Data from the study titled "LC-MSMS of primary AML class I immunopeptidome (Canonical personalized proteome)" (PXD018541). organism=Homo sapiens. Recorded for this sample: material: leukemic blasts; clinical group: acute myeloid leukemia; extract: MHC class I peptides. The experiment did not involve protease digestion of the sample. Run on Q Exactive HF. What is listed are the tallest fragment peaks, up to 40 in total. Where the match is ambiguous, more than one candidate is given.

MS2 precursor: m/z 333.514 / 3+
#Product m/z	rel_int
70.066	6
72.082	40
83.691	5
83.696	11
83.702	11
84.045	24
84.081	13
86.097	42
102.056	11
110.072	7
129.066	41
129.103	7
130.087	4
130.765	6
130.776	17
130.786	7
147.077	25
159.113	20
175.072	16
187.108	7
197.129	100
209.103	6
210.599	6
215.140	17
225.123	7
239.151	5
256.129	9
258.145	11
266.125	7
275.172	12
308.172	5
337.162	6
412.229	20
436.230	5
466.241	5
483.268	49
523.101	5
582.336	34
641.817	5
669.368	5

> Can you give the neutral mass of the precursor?
With 1.00728 as the proton mass, (m/z − 1.00728) × 3 = 997.520 Da.

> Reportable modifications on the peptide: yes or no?
No reportable modification.

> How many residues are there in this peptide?
9 amino acid residues.

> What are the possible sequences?
EISSVAHQK
Confidence: 99%

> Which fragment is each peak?
Imm-V (72.082); Imm-E-18 (84.045); Imm-K-17 (84.081); Imm-L/I (86.097); a1 (102.056); Imm-H (110.072); y1-18 (129.103); y1-17 (130.087); SS-28 internal (147.077); SV-28 internal (159.113); SS internal (175.072); SV internal (187.108); AH internal (209.103); a2 (215.140); b2-18 (225.123); y2-17 (258.145); HQ internal (266.125); y2 (275.172); VAH internal (308.172); AHQ internal (337.162); y3 (412.229); VAHQ internal (436.230); y4-17 (466.241); y4 (483.268); y5 (582.336); y6 (669.368)

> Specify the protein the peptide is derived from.
Protein angel homolog 2 (ANGEL2, Q5VTE6), residues 331 to 339.

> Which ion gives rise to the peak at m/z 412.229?
The annotation at m/z 412.229 is y3, which stands for the last 3 residues (HQK), charge 1+.

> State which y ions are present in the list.
y2, y3, y4, y5 and y6.